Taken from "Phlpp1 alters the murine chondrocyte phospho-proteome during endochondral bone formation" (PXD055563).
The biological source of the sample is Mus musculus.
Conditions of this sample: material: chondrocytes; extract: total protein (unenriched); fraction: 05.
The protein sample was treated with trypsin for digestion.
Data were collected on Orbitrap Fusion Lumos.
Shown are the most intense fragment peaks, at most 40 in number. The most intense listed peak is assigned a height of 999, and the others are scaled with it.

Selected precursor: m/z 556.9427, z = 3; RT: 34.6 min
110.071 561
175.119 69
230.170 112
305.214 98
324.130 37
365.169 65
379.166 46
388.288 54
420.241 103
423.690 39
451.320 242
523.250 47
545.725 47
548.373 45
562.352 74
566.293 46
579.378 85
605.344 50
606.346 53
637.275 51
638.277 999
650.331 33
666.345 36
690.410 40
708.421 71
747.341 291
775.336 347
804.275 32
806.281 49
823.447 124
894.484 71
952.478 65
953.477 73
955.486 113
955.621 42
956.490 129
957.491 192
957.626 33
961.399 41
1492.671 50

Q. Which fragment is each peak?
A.
y1 +K(tmtpro)	451.320
y2 +Q	579.378
y3 +E	708.421
y4 +D	823.447
y5 +A	894.484
b1 +(tmtpro)-D	420.241
b2 +C	523.250
b3 +D	638.277
b4 +H	775.336
b5^2 +A	423.690
b6 +D	961.399
b7^2 +E	545.725
y2-NH3	562.352
y3-H2O	690.410
b4-H2O^2	379.166
a4	747.341
int DHA	324.130
imm(H)	110.071
intact tag	305.214

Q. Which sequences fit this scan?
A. (tmtpro)-DCDHADEQK(tmtpro) (confidence 99%)